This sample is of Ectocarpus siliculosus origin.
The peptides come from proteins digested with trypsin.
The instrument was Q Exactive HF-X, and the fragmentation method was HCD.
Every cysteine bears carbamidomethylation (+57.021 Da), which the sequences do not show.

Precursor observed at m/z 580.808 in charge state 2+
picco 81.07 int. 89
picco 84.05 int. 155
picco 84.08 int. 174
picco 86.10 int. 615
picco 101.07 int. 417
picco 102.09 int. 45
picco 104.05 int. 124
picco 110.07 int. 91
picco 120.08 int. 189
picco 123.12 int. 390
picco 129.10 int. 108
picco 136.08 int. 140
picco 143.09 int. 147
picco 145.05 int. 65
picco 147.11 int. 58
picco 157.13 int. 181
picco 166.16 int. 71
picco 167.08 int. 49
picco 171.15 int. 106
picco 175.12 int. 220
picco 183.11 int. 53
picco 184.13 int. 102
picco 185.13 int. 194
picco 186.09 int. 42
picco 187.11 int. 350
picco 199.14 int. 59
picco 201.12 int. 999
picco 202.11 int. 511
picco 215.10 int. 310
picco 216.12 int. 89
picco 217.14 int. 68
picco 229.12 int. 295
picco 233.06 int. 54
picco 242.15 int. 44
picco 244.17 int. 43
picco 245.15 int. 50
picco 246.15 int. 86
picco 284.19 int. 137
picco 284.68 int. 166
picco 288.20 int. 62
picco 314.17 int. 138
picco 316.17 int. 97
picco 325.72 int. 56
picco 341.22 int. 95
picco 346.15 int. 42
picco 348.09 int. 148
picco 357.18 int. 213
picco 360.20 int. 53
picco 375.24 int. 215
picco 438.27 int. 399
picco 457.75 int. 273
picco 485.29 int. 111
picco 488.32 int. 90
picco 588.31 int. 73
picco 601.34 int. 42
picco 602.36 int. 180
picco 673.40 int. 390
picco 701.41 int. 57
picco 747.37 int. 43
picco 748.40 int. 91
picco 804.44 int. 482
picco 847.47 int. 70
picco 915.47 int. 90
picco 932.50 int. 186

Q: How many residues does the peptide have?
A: The peptide is 10 residues long.

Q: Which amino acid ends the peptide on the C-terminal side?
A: It is arginine (R).

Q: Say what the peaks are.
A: 175.12 [y1], 288.20 [y2], 375.24 [y3], 488.32 [y4], 602.36 [y5], 673.40 [y6], 804.44 [y7], 932.50 [y8], 229.12 [b2], 357.18 [b3], 915.47 [y8-NH3], 457.75 [y8-H2O++], 201.12 [a2], 186.09 [internal-AN], 242.15 [internal-LQ], 84.05 [immonium Q-NH3], 86.10 [immonium L/I], 101.07 [immonium Q], 104.05 [immonium M]

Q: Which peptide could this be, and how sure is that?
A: DLQMANISLR
Est. probability: 99%
Likely also present: DVVVFYPPPK, 2+, precursor 580.82. Ions: 147.11 [y1], 215.10 [b2], 244.17 [y2], 314.17 [b3], 341.22 [y3], 438.27 [y4], 601.34 [y5], 847.47 [y7]